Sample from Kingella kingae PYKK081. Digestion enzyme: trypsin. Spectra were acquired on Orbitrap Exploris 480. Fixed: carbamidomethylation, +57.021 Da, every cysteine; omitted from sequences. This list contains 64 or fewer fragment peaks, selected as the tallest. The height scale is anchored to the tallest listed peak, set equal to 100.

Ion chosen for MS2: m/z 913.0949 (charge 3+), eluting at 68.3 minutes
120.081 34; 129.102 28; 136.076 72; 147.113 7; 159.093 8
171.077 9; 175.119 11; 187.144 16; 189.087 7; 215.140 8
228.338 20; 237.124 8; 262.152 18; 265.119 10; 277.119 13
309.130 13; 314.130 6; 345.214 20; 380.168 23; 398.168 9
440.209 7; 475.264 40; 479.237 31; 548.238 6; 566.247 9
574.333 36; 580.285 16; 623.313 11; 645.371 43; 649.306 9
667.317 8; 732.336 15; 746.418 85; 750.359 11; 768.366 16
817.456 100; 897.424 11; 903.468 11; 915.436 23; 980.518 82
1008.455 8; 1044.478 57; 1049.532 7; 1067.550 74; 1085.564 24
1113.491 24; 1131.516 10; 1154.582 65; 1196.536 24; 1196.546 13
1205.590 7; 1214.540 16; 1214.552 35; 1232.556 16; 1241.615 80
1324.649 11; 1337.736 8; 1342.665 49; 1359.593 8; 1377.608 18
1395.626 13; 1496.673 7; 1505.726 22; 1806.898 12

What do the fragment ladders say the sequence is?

The precursor m/z of 913.0949 at charge 3+ translates to a neutral mass of 2736.263 Da.

y ions read from the C-terminal end; the starting point is water plus a proton (19.018):
y1 175.119: +156.101 = R
y2 262.152: +87.033 = S
y4 475.264: +213.112 = a gap that may be G + R, or N + V (this step gives no order)
y5 574.333: +99.069 = V
y6 645.371: +71.038 = A
y7 746.418: +101.047 = T
y8 817.456: +71.038 = A
y9 980.518: +163.062 = Y
y10 1067.550: +87.032 = S
y11 1154.582: +87.032 = S
y12 1241.615: +87.033 = S
y13 1342.665: +101.050 = T
y14 1505.726: +163.061 = Y
End of the y ladder to MH+: 1231.54 = a gap (residues unknown)

We read the b series from the N-terminus, starting from a proton (1.007):
b(n) 309.130: +308.123 = a gap (residues unknown)
b(n) 380.168: +71.038 = A
b(n) 479.237: +99.069 = V
b(n) 580.285: +101.048 = T
b(n) 667.317: +87.032 = S
b(n) 768.366: +101.049 = T
b(n) 915.436: +147.070 = F
b(n) 1044.478: +129.042 = E
b(n) 1131.516: +87.038 = S
b(n) 1232.556: +101.040 = T
b(n) 1395.626: +163.070 = Y
b(n) 1496.673: +101.047 = T

So far the sequence reads (308.123 Da)AVTSTFESTYTSSSYATAV(213.112 Da)SR, with masses in place of the unread parts.

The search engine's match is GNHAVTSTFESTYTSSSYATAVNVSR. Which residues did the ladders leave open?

308.123 = GNH (calculated 308.123)
213.112 = NV (calculated 213.111)
Whole peptide: calculated 2736.263 Da, measured 2736.263.

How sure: confident
Assigned peaks:
175.119 → y1
262.152 → y2
475.264 → y4
574.333 → y5
645.371 → y6
746.418 → y7
817.456 → y8
980.518 → y9
1067.550 → y10
1154.582 → y11
1241.615 → y12
1342.665 → y13
1505.726 → y14
309.130 → b3
380.168 → b4
479.237 → b5
580.285 → b6
667.317 → b7
768.366 → b8
915.436 → b9
1044.478 → b10
1131.516 → b11
1232.556 → b12
1395.626 → b13
1496.673 → b14
1049.532 → y10-18
1324.649 → y13-18
649.306 → b7-18
750.359 → b8-18
897.424 → b9-18
1113.491 → b11-18
1214.540 → b12-18
1377.608 → b13-18
171.077 → int. TS-18
189.087 → int. TS
237.124 → int. TY-28
265.119 → int. TY
277.119 → int. FE
120.081 → imm F
136.076 → imm Y